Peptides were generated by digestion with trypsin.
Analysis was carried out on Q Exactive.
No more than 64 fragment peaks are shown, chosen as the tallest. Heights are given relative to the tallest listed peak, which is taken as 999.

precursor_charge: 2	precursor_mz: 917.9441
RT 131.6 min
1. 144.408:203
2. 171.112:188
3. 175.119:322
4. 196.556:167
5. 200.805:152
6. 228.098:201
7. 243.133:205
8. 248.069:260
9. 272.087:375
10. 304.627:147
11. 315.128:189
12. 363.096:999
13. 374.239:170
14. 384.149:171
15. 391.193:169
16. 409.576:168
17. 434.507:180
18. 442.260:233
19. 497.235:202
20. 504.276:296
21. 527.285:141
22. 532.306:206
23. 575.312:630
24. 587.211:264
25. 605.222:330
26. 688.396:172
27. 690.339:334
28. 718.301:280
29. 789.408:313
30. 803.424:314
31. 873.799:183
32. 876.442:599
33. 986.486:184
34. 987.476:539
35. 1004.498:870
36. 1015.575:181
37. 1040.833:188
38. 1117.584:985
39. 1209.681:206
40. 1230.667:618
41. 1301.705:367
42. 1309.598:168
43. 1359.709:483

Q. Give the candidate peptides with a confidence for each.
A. SC[+57.0215]DIELLQSVDALTDR
Reliability: 99%

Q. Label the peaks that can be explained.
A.
* 363.096 = b3
* 1117.584 = y10
* 1004.498 = y9
* 575.312 = y5
* 1230.667 = y11
* 876.442 = y8
* 987.476 = y9-NH3
* 1359.709 = y12
* 690.339 = y6
* 605.222 = b5
* 175.119 = y1
* 789.408 = y7
* 504.276 = y4
* 718.301 = b6
* 587.211 = b5-H2O
* 248.069 = b2
* 243.133 = int(IE)
* 986.486 = y9-H2O
* 391.193 = y3

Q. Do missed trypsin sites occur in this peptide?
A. No missed sites.

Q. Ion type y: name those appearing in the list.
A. y1, y3, y4, y5, y6, y7, y8, y9, y10, y11 and y12.

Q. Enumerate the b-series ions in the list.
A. b2, b3, b5 and b6.

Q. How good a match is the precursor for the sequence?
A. Expected m/z 917.9462; deviation -2.3 ppm.